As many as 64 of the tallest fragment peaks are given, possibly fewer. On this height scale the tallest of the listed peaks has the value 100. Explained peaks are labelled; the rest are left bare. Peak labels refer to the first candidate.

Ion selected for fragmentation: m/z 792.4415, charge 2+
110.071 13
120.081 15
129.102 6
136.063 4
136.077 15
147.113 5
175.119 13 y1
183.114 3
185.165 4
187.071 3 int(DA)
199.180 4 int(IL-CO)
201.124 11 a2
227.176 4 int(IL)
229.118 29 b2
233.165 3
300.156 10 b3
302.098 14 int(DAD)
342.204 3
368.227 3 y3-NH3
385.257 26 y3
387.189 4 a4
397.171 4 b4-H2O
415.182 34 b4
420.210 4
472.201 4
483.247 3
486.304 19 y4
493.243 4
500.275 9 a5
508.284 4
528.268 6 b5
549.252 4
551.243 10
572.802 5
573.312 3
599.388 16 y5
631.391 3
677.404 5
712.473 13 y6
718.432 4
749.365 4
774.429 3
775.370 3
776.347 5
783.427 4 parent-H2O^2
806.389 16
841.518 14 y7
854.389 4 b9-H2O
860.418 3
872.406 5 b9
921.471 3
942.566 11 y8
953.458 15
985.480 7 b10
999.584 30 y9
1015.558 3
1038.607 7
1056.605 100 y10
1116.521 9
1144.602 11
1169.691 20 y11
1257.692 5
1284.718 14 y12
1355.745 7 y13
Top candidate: LDADLGGTEILTPLR (confidence 99%)
Mods: none | Theoretical neutral mass: 1582.8566 Da | Intensity explained: 68% | Stretches of unproven order: L1-D2, P13-L14

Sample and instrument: The sample analysed here came from Rattus norvegicus. Conditions of this sample: strain: BXH6 recombinant inbred; material: liver; genotype: wild type. For digestion, trypsin was used. Data were collected with HCD fragmentation on Orbitrap Exploris 480.